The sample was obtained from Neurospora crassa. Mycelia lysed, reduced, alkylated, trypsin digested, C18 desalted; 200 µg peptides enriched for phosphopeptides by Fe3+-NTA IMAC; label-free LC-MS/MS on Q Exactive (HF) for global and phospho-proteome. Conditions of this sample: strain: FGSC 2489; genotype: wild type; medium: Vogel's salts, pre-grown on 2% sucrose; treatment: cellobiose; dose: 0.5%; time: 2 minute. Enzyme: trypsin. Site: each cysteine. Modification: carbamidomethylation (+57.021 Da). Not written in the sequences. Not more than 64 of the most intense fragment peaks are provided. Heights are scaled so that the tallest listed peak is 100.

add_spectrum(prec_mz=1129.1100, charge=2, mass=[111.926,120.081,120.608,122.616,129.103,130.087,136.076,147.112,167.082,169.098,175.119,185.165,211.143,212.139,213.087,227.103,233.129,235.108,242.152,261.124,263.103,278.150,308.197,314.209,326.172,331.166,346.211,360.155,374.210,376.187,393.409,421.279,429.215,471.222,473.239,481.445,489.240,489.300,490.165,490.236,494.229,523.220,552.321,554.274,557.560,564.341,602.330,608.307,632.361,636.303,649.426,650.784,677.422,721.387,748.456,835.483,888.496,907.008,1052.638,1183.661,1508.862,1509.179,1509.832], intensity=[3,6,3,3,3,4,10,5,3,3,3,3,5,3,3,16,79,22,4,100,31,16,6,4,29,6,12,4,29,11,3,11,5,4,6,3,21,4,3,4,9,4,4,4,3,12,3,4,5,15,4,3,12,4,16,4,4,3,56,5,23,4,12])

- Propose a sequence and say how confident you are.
  - DFLPYLPEVMPPLLE[Methyl]LASAK (prob. 90%)

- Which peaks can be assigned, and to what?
  147.11 [y1] | 489.30 [y5] | 632.36 [y6] | 1052.64 [y10] | 1183.66 [y11] | 263.10 [b2] | 376.19 [b3] | 473.24 [b4] | 636.30 [b5] | 129.10 [y1-H2O] | 130.09 [y1-NH3] | 235.11 [a2] | 608.31 [a5] | 308.20 [internal PPL] | 326.17 [internal PEV] | 374.21 [internal LPY] | 421.28 [internal PPLL] | 564.34 [internal PPLLE[Methyl]] | 677.42 [internal PPLLE[Methyl]L] | 120.08 [Imm-F] | 136.08 [Imm-Y]